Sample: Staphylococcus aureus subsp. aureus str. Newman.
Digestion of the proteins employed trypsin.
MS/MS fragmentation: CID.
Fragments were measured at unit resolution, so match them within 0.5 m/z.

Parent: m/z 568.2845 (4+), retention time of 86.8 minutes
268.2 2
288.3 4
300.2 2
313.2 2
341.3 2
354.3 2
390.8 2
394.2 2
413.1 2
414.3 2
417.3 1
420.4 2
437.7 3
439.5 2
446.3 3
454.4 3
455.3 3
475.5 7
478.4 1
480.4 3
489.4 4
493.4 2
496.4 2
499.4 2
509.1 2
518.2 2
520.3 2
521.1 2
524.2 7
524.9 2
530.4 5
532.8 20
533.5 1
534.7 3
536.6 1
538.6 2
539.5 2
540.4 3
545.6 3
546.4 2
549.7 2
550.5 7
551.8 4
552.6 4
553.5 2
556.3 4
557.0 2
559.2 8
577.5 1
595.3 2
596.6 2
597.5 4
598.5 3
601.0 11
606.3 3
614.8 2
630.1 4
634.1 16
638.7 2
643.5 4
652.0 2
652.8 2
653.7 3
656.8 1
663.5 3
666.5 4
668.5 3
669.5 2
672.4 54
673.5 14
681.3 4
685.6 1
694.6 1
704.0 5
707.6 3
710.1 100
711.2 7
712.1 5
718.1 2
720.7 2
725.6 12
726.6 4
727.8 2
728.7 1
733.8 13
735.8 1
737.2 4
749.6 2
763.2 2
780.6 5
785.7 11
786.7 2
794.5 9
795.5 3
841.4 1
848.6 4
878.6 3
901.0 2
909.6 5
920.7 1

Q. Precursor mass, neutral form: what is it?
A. Computed: 2269.109 Da. Method: (m/z − 1.00728) × 4.

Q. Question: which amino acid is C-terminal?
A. R = arginine.

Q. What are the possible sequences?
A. DHPDYADLEK(+8.01)ETHLVISNR(+10.01) [very likely]

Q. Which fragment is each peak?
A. y4+ at 499.4, y7+ at 848.6, y11++ at 672.4

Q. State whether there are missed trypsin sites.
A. Zero missed sites.